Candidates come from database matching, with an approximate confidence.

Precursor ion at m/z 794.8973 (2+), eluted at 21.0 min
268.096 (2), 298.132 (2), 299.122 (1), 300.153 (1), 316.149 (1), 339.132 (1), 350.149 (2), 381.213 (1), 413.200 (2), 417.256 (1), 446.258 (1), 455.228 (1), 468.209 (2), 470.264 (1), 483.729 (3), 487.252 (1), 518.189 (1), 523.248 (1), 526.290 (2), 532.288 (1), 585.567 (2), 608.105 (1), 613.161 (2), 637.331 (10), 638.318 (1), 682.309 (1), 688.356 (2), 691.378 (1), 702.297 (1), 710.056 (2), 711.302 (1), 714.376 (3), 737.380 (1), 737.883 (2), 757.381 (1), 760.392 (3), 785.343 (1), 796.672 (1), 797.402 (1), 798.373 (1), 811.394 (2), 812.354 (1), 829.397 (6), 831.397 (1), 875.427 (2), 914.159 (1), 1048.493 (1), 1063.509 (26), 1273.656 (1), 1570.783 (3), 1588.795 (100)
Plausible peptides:
#1 DVTPIPHN(+0.98)GC(+57.02)RPPK | 40%
#2 none of these | 60%
Ions assigned: 316.149: b3, 350.149: PHN(+0.98) internal, 413.200: b4, 483.729: y8(2+), 526.290: b5, 637.331: y11(2+), 714.376: y6, 737.380: y13(2+), 737.883: y13(2+)+i, 760.392: b7, 829.397: y7, 875.427: b8, 1063.509: y9, 1273.656: y11, 1588.795: prec

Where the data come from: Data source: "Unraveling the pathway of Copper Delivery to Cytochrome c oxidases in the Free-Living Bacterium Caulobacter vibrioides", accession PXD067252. Biological source: Caulobacter vibrioides NA1000. Experimental condition: strain: NA1000; material: whole cells. Cleaved with trypsin. MS used: timsTOF Pro.